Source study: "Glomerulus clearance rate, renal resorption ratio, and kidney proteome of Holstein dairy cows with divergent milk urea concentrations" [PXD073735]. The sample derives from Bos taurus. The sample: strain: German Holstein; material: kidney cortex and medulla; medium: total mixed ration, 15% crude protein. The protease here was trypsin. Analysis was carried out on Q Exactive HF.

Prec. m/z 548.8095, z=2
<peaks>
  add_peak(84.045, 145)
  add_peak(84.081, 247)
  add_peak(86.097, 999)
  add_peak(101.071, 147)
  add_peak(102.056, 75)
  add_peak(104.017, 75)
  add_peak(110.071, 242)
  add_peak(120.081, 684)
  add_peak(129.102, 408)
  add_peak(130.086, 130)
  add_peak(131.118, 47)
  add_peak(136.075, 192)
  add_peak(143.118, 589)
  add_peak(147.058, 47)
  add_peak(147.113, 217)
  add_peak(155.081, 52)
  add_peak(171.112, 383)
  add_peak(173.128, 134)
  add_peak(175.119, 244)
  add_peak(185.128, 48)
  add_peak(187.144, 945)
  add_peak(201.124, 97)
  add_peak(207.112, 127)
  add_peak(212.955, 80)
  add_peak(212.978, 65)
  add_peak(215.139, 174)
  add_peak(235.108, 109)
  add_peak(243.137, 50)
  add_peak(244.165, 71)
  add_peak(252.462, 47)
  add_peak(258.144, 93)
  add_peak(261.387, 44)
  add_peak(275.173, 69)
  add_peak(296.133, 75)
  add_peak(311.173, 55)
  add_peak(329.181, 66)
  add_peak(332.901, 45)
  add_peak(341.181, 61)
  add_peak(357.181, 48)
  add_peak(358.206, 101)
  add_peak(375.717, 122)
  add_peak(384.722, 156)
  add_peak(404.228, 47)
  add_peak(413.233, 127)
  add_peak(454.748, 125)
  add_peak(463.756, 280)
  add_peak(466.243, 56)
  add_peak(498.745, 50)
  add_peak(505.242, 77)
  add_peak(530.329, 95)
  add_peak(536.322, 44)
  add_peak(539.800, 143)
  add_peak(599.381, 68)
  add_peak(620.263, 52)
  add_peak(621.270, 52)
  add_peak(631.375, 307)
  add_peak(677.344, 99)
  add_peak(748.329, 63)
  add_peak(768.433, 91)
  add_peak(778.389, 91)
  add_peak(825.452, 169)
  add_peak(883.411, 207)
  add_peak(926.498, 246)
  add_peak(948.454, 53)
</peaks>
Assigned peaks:
y1 175.119
y4 530.329
y5 631.375
y6 768.433
y6 2+ 384.722
y7 825.452
y7 2+ 413.233
y8 926.498
y8 2+ 463.756
b2 171.112
b4 329.181
b5 466.243
y6-H2O 2+ 375.717
y7-H2O 2+ 404.228
y8-H2O 2+ 454.748
b4-H2O 311.173
a2 143.118
a3 244.165
parent-H2O 2+ 539.800
int IT-CO 187.144
int IT 215.139
int TGH 296.133
imm(E-H2O) 84.045
imm(L/I) 86.097
imm(E) 102.056
imm(H) 110.071
Peptide: GITGHTLLER
Est. probability: 99%
Modified residues: none | Formula: C47H81N15O15 | Calculated mass: 1095.6037 Da | Precursor mass error: +0.7 ppm | Share of listed intensity explained: 58% | Cleavages seen: 6 of 9 | Protein match: Malonate--CoA ligase ACSF3, mitochondrial (ACSF3, Q58DN7) | Species: Bos taurus